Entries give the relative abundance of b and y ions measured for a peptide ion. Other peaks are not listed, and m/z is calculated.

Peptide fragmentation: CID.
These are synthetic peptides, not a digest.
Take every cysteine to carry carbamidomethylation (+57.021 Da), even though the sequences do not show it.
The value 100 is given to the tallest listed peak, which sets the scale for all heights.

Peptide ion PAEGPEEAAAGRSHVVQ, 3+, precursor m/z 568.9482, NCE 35
169.097	2	b2
246.145	7	y2
298.140	3	b3
355.161	2	b4
391.717	2	y7^2+
427.236	3	y8^2+
452.214	1	b5
482.272	2	y4
498.273	3	y10^2+
562.794	16	y11^2+
581.257	2	b6
612.286	3	b13^2+
675.842	15	y13^2+
680.816	37	b14^2+
704.352	40	y14^2+
710.299	4	b7
725.405	2	y6
730.350	63	b15^2+
768.874	52	y15^2+
779.884	100	b16^2+
781.336	35	b8
782.427	7	y7
804.392	24	y16^2+
852.373	2	b9
853.464	6	y8
924.501	2	y9

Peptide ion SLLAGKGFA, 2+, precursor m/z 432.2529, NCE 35
201.123	46	b2
314.207	33	b3
332.195	29	y7^2+
385.245	25	b4
387.729	4	b8^2+
388.737	2	y8^2+
422.240	2	y4
479.261	45	y5
550.298	57	y6
570.361	2	b6
663.382	100	y7
774.451	10	b8

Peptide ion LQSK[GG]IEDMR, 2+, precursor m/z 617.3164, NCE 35
242.150	22	b2
275.618	2	y4^2+
286.164	1	b4^2+
306.159	91	y2
329.182	3	b3
332.160	2	y5^2+
421.186	16	y3
453.229	4	y6^2+
496.745	27	y7^2+
530.261	3	b8^2+
550.229	30	y4
560.774	48	y8^2+
571.320	13	b4
663.313	33	y5
684.404	16	b5
813.446	13	b6
905.451	14	y6
928.473	58	b7
992.483	100	y7
1059.514	7	b8

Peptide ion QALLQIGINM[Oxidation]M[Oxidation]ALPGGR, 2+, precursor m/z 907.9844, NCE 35
313.187	3	b3
386.215	100	y4
426.271	4	b4
499.299	10	y5
554.330	5	b5
570.336	5	y6
631.323	1	y12^2+
667.414	10	b6
695.352	3	y13^2+
717.371	4	y7
724.435	3	b7
751.895	3	y14^2+
808.437	3	y15^2+
837.519	8	b8
843.955	2	y16^2+
864.407	6	y8
951.562	2	b9
978.450	22	y9
1091.534	5	y10
1098.598	1	b10
1148.555	49	y11
1245.633	3	b11
1261.639	20	y12
1316.670	8	b12
1389.698	9	y13
1429.754	79	b13
1502.782	2	y14
1526.807	1	b14
1583.828	2	b15
1640.850	1	b16

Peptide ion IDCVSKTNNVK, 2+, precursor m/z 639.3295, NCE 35
229.118	3	b2
246.181	3	y2
360.224	1	y3
389.149	16	b3
445.259	2	y8^2+
474.267	5	y4
488.217	3	b4
516.743	13	b9^2+
525.274	100	y9^2+
566.277	2	b10^2+
575.315	21	y5
582.788	32	y10^2+
703.410	13	y6
790.442	56	y7
804.392	4	b7
889.510	17	y8
918.435	2	b8
1032.478	8	b9
1049.541	6	y9
1131.546	9	b10
1164.568	1	y10

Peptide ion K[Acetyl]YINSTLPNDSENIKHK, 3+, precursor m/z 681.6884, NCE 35
284.172	4	y2
320.200	1	y5^2+
334.176	17	b2
375.195	1	b6^2+
384.722	1	y6^2+
412.267	3	y3
428.238	3	y7^2+
447.260	15	b3
480.263	6	b8^2+
485.751	1	y8^2+
525.351	2	y4
542.773	3	y9^2+
561.303	6	b4
591.299	36	y10^2+
638.314	6	b11^2+
639.394	5	y5
648.335	13	b5
698.365	7	y12^2+
741.881	19	y13^2+
749.383	2	b6
759.857	1	b13^2+
768.436	1	y6
798.902	52	y14^2+
816.399	2	b14^2+
855.468	100	y7
862.467	6	b7
880.447	1	b15^2+
936.976	13	y16^2+
948.976	3	b16^2+
970.495	2	y8
1084.538	1	y9
1181.591	13	y10
1188.589	1	b10

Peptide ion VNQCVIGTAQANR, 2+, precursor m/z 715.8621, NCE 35
214.119	1	b2
289.162	10	y2
342.177	10	b3
359.186	4	y7^2+
360.199	20	y3
465.262	1	y9^2+
488.258	39	y4
502.208	17	b4
545.277	2	y10^2+
559.295	42	y5
601.276	44	b5
609.306	41	y11^2+
660.342	33	y6
666.328	8	y12^2+
771.382	10	b7
830.448	100	y8
872.429	8	b8
929.516	24	y9
943.467	13	b9
1071.525	12	b10
1089.547	23	y10
1142.562	6	b11
1217.606	4	y11
1256.605	6	b12

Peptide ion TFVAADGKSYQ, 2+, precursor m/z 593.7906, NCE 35
249.123	48	b2
310.140	5	y2
348.192	37	b3
349.161	5	y6^2+
384.680	1	y7^2+
397.172	5	y3
419.229	24	b4
420.198	6	y8^2+
469.733	25	y9^2+
490.266	25	b5
520.756	8	b10^2+
525.267	6	y4
543.267	5	y10^2+
582.288	40	y5
605.293	12	b6
662.314	4	b7
697.315	75	y6
768.352	88	y7
790.409	9	b8
839.389	100	y8
877.441	9	b9
938.458	70	y9
1040.505	48	b10

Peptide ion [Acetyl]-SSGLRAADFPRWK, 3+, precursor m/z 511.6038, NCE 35
293.677	7	y4^2+
367.211	100	y5^2+
424.724	1	y6^2+
489.293	2	y3
495.761	2	y8^2+
543.289	1	b5
573.812	3	y9^2+
586.346	19	y4
600.810	3	b11^2+
614.326	2	b6
630.354	4	y10^2+
658.865	13	y11^2+
685.363	2	b7
693.849	6	b12^2+
702.381	34	y12^2+
733.414	4	y5
800.390	48	b8
848.441	2	y6
947.458	1	b9

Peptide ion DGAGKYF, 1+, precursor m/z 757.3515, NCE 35
244.093	3	b3
301.114	8	b4
329.150	2	y2
429.209	40	b5
457.245	6	y3
514.266	9	y4
585.303	3	y5
592.273	100	b6
642.325	76	y6

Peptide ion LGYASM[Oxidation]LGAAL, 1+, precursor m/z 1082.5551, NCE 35
591.317	3	y6
639.281	6	b6
678.349	5	y7
749.386	5	y8
752.365	15	b7
809.386	8	b8
880.423	48	b9
912.450	5	y9
951.460	100	b10
969.471	3	y10

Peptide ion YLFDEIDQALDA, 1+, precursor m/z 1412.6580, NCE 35
539.250	7	b4
632.289	2	y6
668.293	8	b5
745.373	4	y7
781.377	10	b6
874.415	2	y8
896.404	16	b7
989.442	2	y9
1024.462	34	b8
1095.499	83	b9
1136.511	3	y10
1208.583	97	b10
1323.610	100	b11

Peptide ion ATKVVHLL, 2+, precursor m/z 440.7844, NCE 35
132.102	1	y1
173.092	10	b2
245.186	27	y2
301.187	4	b3
318.695	64	b6^2+
354.742	59	y6^2+
375.237	100	b7^2+
382.245	35	y3
400.255	16	b4
405.266	21	y7^2+
481.313	22	y4
499.324	15	b5
580.382	33	y5
636.383	70	b6
708.477	24	y6
749.467	6	b7

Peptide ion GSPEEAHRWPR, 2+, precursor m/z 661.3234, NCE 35
242.114	3	b3
272.172	20	y2
354.651	1	b7^2+
376.209	10	y5^2+
411.728	68	y6^2+
432.702	4	b8^2+
458.251	52	y3
476.249	100	y7^2+
540.770	2	y8^2+
571.236	1	b6
589.297	76	y9^2+
614.352	17	y4
632.813	19	y10^2+
708.295	19	b7
751.411	1	y5
822.448	16	y6
864.396	41	b8
951.491	1	y7
1050.475	28	b9
1080.533	7	y8
1147.528	7	b10